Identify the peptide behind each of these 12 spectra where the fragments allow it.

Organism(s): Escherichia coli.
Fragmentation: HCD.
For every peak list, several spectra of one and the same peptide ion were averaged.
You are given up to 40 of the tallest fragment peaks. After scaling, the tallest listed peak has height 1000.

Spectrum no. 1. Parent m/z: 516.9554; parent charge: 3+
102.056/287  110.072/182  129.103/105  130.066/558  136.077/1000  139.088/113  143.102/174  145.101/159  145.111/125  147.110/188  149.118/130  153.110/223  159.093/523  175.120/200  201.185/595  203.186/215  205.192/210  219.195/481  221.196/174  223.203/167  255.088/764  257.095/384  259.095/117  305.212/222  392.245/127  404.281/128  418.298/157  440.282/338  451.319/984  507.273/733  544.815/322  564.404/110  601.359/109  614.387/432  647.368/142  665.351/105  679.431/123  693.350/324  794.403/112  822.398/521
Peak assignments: immonium E 102.056 | immonium Y 136.077 | immonium W 159.093 | tag ion 305.212 | b1 392.245 | y1 451.319 | b2 507.273 | y2 614.387 | a3 665.351 | b3 693.350 | a4 794.403 | b4 822.398
Proposed sequence: [iTRAQ8plex]-SDWEIYK[iTRAQ8plex] (confidence 99%)
Elemental formula: C58[13C]14H109N15[15N]2O20 | Theoretical neutral mass: 1547.8445 Da | Backbone bonds with an ion: 6 of 6 | Residues the ladder does not order: none

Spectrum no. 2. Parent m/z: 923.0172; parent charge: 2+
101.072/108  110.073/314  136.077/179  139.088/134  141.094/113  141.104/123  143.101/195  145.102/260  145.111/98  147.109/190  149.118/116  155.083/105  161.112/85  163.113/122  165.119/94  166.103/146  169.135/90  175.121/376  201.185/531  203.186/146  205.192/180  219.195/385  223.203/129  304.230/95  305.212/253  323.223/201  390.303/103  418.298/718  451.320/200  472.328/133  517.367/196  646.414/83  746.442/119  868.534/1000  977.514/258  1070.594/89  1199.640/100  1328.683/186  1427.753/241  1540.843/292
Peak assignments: y1 175.121 | tag ion 305.212 | a1 390.303 | b1 418.298 | y4 472.328 | b2 517.367 | b3 646.414 | y8 868.534 | b6 977.514 | y10 1070.594 | y11 1199.640 | y12 1328.683 | y13 1427.753
Proposed sequence: [iTRAQ8plex]-LVEESDPVAELALR (confidence 99%)
Elemental formula: C74[13C]7H137N20[15N]O27 | Theoretical neutral mass: 1844.0198 Da | Backbone bonds with an ion: 7 of 13 | Source protein: Fructokinase (mak, P23917) | Residues the ladder does not order: S5-D6, P7-E10, L11-L13

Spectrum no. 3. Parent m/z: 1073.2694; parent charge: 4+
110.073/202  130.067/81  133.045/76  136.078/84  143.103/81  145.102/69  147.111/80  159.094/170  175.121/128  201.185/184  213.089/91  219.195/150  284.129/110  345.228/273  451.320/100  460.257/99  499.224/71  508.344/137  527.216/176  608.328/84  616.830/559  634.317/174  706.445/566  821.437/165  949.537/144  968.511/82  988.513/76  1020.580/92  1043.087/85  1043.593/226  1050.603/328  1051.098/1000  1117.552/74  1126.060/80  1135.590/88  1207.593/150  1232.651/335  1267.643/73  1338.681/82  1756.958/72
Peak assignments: immonium H 110.073 | immonium C(cam) 133.045 | immonium Y 136.078 | immonium W 159.094 | internal-PN[Deamidated] 213.089 | internal-APN[Deamidated] 284.129 | y1 451.320 | y2 508.344 | internal-PN[Deamidated]AGGE 527.216 | b3 608.328 | y10^2 616.830 | y4 706.445 | b6 821.437 | y7 949.537 | b7 968.511 | y8 1020.580 | b18^2 1126.060 | y9 1135.590 | b19^2 1207.593 | y10 1232.651 | b10 1267.643 | b11 1338.681
Proposed sequence: [iTRAQ8plex]-SSEGGVFNNAAQVWNHTFYWNC[Carbamidomethyl]LAPN[Deamidated]AGGEPTGK[iTRAQ8plex] (confidence 90%)
Elemental formula: C177[13C]14H277N51[15N]2O58S | Theoretical neutral mass: 4289.0486 Da | Backbone bonds with an ion: 14 of 33 | Source protein: Superoxide dismutase [Fe] (sodB, P0AGD3) | Residues the ladder does not order: S1-E3, G4-V6, N8-A10, Q12-F18, W20-A24, G28-E30, P31-T32

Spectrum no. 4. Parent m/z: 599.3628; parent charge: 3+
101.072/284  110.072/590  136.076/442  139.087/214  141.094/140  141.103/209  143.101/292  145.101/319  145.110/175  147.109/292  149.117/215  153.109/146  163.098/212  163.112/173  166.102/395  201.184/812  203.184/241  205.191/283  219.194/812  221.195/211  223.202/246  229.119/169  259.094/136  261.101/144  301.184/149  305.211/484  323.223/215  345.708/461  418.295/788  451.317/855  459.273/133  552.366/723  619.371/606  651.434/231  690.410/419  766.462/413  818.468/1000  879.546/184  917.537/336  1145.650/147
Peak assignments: immonium Q 101.072 | tag ion 305.211 | b1 418.295 | y1 451.317 | y2 552.366 | b3 619.371 | y3 651.434 | b4 690.410 | y4 766.462 | b5 818.468 | y5 879.546 | b6 917.537 | b8 1145.650
Proposed sequence: [iTRAQ8plex]-LSNAQVIDVTK[iTRAQ8plex] (confidence 99%)
Elemental formula: C65[13C]14H138N20[15N]2O24 | Theoretical neutral mass: 1795.0665 Da | Backbone bonds with an ion: 9 of 10 | Source protein: Transcription elongation factor GreA (greA, P0A6W5) | Residues the ladder does not order: S2-N3

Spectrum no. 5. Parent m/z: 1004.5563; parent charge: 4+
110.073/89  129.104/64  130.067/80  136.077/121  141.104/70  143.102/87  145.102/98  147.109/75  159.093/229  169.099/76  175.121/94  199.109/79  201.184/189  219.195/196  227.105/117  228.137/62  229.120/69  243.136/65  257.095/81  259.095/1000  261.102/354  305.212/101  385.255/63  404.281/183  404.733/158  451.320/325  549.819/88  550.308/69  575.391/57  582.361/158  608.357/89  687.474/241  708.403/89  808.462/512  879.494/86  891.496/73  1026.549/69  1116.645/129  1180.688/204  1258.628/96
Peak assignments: immonium H 110.073 | internal-IGG 228.137 | tag ion 305.212 | b1 404.281 | y4^2 404.733 | y1 451.320 | y2 582.361 | b4 687.474 | y4 808.462 | y5 879.494 | b10 1116.645
Proposed sequence: [iTRAQ8plex]-VAVIGGGNSGVEAAIDLAGIVEHVTLLEFAPEMK[iTRAQ8plex] (confidence 60%); something else (confidence 40%)

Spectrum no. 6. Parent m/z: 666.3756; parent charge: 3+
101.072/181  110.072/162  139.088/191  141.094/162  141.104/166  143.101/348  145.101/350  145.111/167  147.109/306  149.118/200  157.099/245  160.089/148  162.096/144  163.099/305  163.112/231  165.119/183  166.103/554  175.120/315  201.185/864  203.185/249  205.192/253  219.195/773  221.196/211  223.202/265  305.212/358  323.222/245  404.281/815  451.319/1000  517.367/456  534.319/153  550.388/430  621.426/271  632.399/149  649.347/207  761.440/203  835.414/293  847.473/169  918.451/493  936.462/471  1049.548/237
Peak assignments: immonium Q 101.072 | tag ion 305.212 | b1 404.281 | y1 451.319 | b2 517.367 | y2 550.388 | y3 621.426 | b3 632.399 | b4 761.440
Proposed sequence: [iTRAQ8plex]-VIN[Deamidated]ESTNQNAAVK[iTRAQ8plex] (confidence 95%)
Elemental formula: C71[13C]14H145N23[15N]2O29 | Theoretical neutral mass: 1996.1050 Da | Backbone bonds with an ion: 7 of 12 | Source protein: Protein translocase subunit SecF (secF, P0AG93) | Residues the ladder does not order: S5-A10

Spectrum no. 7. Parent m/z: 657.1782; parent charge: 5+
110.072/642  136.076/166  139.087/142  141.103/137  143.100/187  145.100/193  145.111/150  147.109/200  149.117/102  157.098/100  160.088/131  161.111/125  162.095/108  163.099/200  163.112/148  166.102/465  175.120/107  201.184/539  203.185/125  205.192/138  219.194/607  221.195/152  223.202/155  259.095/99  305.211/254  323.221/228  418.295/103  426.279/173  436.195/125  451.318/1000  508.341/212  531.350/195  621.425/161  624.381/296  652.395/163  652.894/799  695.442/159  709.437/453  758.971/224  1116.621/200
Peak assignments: immonium H 110.072 | tag ion 305.211 | b3^2 426.279 | internal-PSHN 436.195 | y1 451.318 | b5^2 531.350 | y3 621.425 | b7^2 624.381 | b8^2 652.894 | b9^2 709.437 | b10^2 758.971 | y8 1116.621
Proposed sequence: [iTRAQ8plex]-K[iTRAQ8plex]GGPLADGIVITPSHNPPEDGGIK[iTRAQ8plex] (confidence 90%)
Elemental formula: C125[13C]21H241N38[15N]3O43 | Theoretical neutral mass: 3280.8548 Da | Backbone bonds with an ion: 9 of 23 | Source protein: Phosphoglucomutase (pgm, P36938) | Residues the ladder does not order: K1-G3, P4-L5, A6-D7, I11-N16, P17-G21, G22-I23

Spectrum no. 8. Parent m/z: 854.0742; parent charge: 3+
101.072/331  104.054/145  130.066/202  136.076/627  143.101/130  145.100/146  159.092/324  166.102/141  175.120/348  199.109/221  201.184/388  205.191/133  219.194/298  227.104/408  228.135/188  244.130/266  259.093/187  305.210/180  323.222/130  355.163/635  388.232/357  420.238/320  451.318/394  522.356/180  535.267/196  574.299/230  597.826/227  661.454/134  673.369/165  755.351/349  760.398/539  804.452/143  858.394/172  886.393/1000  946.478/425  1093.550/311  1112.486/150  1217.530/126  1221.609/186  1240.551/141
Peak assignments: immonium Q 101.072 | immonium M 104.054 | immonium Y 136.076 | immonium W 159.092 | y1 175.120 | internal-PE-CO 199.109 | internal-PE 227.104 | internal-QV 228.135 | tag ion 305.210 | internal-PEQ 355.163 | y3 388.232 | b1 420.238 | b2 535.267 | y5 574.299 | y6 673.369 | b4 755.351 | y7 760.398 | a5 858.394 | b5 886.393 | y8 946.478 | y9 1093.550 | b7 1112.486 | y10 1221.609 | b8 1240.551
Proposed sequence: [iTRAQ8plex]-N[Deamidated]DYGMPEQVQFWSVADNVR (confidence 99%)
Elemental formula: C106[13C]7H166N29[15N]O36S | Theoretical neutral mass: 2559.2007 Da | Backbone bonds with an ion: 14 of 18 | Source protein: USG-1 protein (usg, P08390) | Residues the ladder does not order: Y3-G4, P6-E7, A15-D16, N17-V18

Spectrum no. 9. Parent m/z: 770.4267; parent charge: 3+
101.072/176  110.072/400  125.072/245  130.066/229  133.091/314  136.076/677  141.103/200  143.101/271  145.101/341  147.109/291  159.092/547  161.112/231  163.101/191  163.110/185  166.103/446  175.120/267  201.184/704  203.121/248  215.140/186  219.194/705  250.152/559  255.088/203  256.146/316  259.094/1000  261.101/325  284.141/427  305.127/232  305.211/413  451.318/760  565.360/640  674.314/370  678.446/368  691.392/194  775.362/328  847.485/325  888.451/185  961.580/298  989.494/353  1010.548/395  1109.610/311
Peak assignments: immonium Y 136.076 | y1 175.120 | tag ion 305.211 | y6 674.314 | y7 775.362 | y8 888.451 | y9 989.494
Proposed sequence: [iTRAQ8plex]-TLVGNGYVVITITPSEGER (confidence 90%)
Elemental formula: C95[13C]7H169N26[15N]O33 | Theoretical neutral mass: 2308.2581 Da | Backbone bonds with an ion: 5 of 18 | Source protein: 33 kDa chaperonin (hslO, P0A6Y5) | Residues the ladder does not order: T1-I10, P14-E18

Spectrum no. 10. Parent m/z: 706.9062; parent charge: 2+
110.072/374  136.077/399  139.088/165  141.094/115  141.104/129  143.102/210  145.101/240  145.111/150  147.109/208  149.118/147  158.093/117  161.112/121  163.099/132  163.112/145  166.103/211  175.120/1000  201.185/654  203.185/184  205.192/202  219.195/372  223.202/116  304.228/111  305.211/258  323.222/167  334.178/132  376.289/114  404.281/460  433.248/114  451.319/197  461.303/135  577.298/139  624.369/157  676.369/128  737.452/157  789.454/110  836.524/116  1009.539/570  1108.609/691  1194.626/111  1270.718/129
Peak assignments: immonium Y 136.077 | y1-NH3 158.093 | y1 175.120 | tag ion 305.211 | internal-GYL 334.178 | a1 376.289 | b1 404.281 | internal-GYLV 433.248 | b2 461.303 | y5 577.298 | b3 624.369 | y6 676.369 | b4 737.452 | y7 789.454 | b5 836.524 | y9 1009.539
Proposed sequence: [iTRAQ8plex]-VGYLVVSTDR (confidence 99%)
Elemental formula: C56[13C]7H105N16[15N]O19 | Theoretical neutral mass: 1411.7978 Da | Backbone bonds with an ion: 6 of 9 | Source protein: ATP synthase gamma chain (atpG, P0ABA6) | Residues the ladder does not order: V6-D9

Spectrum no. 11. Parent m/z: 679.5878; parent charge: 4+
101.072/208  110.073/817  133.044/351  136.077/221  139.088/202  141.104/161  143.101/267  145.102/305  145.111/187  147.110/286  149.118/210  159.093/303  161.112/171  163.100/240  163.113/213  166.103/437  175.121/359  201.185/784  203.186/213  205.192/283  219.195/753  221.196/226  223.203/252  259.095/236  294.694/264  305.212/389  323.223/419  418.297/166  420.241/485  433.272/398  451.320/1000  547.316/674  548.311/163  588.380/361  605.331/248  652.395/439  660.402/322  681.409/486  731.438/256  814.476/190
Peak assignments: immonium Q 101.072 | immonium H 110.073 | immonium C(cam) 133.044 | immonium W 159.093 | y2^2 294.694 | tag ion 305.212 | b1 433.272 | y1 451.320 | b2 547.316 | b2+i 548.311 | y2 588.380 | b3 660.402 | b4 731.438 | b5-H2O 814.476
Proposed sequence: [iTRAQ8plex]-QNLATFC[Carbamidomethyl]QTWDDEN[Deamidated]VHK[iTRAQ8plex] (confidence 90%)
Elemental formula: C104[13C]14H179N31[15N]2O38S | Theoretical neutral mass: 2714.3220 Da | Backbone bonds with an ion: 6 of 16 | Residues the ladder does not order: T5-V15

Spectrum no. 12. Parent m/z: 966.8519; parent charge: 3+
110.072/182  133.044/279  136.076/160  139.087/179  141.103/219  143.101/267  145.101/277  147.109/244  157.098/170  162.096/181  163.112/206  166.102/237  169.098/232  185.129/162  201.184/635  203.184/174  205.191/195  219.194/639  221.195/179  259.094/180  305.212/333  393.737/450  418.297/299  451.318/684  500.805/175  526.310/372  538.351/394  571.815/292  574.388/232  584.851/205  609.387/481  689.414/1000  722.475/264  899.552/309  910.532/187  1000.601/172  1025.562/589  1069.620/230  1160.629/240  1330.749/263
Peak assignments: immonium C(cam) 133.044 | internal-GV 157.098 | internal-AL 185.129 | tag ion 305.212 | b1 418.297 | y1 451.318 | y2 538.351 | b3 574.388 | y3 609.387 | b4 689.414 | y4 722.475 | b6 899.552 | y6 910.532 | b7 1000.601 | y7 1025.562 | b8 1160.629
Proposed sequence: [iTRAQ8plex]-LGVDPLTC[Carbamidomethyl]VALEDSVN[Deamidated]GMIASK[iTRAQ8plex] (confidence 99%)
Elemental formula: C111[13C]14H212N30[15N]2O41S2 | Theoretical neutral mass: 2897.5340 Da | Backbone bonds with an ion: 12 of 21 | Source protein: Hexitol phosphatase B (hxpB, P77247) | Residues the ladder does not order: G2-V3, P5-L6, V9-V15, G17-M18